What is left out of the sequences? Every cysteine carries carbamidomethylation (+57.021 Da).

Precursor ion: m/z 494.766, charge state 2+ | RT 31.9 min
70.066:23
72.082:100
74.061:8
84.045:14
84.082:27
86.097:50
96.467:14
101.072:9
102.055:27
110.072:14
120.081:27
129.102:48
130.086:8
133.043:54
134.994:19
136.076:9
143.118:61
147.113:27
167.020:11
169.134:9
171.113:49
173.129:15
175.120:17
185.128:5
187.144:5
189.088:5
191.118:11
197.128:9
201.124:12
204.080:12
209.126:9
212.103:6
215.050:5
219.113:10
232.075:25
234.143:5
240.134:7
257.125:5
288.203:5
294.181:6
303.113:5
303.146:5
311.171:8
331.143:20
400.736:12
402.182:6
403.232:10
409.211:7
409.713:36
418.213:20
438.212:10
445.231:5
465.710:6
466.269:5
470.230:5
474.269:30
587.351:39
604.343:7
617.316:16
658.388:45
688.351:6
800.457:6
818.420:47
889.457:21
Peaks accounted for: 147.113: y1 +K, 403.232: y4 +NAA, 474.269: y5 +A, 587.351: y6 +I, 294.181: y6^2+, 658.388: y7 +A, 818.420: y8 +C, 409.713: y8^2+, 889.457: y9 +A, 445.231: y9^2+, 171.113: b2 +VA, 331.143: b3 +C, 402.182: b4 +A, 129.102: y1-H2O, 130.086: y1-NH3, 201.124: y2-NH3, 143.118: a2, 303.146: a3, 185.128: int. AI, 204.080: int. AC-CO, 232.075: int. AC, 257.125: int. ANA, 303.113: int. ACA, 72.082: imm V, 84.082: imm K-NH3, 86.097: imm L/I, 133.043: imm C(cam)
Suggested sequence: VACAIANAAK
How sure: very high, 99%
Modified residues: only the fixed ones; Formula: C41H73N13O13S; Share of listed intensity explained: 66%; Bonds covered: 7 of 9; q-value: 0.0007; Order not fixed by the main ion series: N7-A9

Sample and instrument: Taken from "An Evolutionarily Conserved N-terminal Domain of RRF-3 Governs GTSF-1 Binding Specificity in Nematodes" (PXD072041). Species in the dataset: Caenorhabditis briggsae and Pristionchus pacificus. Sample conditions: material: whole animals (gravid adults); genotype: wild type; treatment: IgG control (rabbit IgG); time: adult; extract: immunoprecipitation. Enzymatic digestion was performed using trypsin. These are HCD spectra acquired on Q Exactive Plus.